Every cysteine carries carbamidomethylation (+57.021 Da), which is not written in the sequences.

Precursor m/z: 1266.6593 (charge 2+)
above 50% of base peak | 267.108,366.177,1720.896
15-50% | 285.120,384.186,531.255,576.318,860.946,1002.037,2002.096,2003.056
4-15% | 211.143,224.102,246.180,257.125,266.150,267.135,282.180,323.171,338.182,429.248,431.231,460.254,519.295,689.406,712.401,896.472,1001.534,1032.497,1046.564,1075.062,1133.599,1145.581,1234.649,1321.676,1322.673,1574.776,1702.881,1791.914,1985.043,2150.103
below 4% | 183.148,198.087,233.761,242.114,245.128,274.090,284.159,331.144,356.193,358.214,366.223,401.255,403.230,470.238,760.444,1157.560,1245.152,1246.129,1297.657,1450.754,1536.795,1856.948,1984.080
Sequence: [+43.0058]-GPSVFPLAPSSKSTSGGTAALGCLVK 0.99
Calculated monoisotopic mass: 2531.3054 Da | Matched intensity: 78% | Neutral mass: 2531.304 Da | Stretches of unproven order: G1-P2, P6-L7, P9-S10, S11-K12, G16-A19, C23-L24, V25-K26
Assigned peaks: 183.148: PL-28 internal | 198.087: b2 | 211.143: PL internal | 245.128: FP internal | 246.180: y2 | 257.125: a3 | 266.150: PSV-18 internal | 267.108: b3-18 | 282.180: PLA internal | 284.159: PSV internal | 285.120: b3 | 331.144: LGC internal | 356.193: a4 | 358.214: FPL internal | 366.177: b4-18 | 384.186: b4 | 429.248: FPLA internal | 431.231: PSVF internal | 519.295: y4 | 531.255: b5 | 576.318: y5 | 689.406: y6 | 760.444: y7 | 860.946: y18^2 | 896.472: y19^2 | 1001.534: y21^2 | 1002.037: y21^2 13C | 1046.564: y11 | 1075.062: y22^2 | 1133.599: y12 | 1234.649: y13 | 1321.676: y14 | 1536.795: y16 | 1702.881: y18-18 | 1720.896: y18 | 1791.914: y19 | 1984.080: y21-18 | 1985.043: y21-17 | 2002.096: y21

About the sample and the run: Sample source (organism): Homo sapiens. Experimental condition: material: lung tissue; clinical group: lung squamous cell carcinoma tumor; method: label-free LC-MS/MS, Q Exactive, basic reversed-phase fractionation; fraction: bRPLC fraction 03. Protein digestion was performed with trypsin. Ion dissociation was performed by HCD.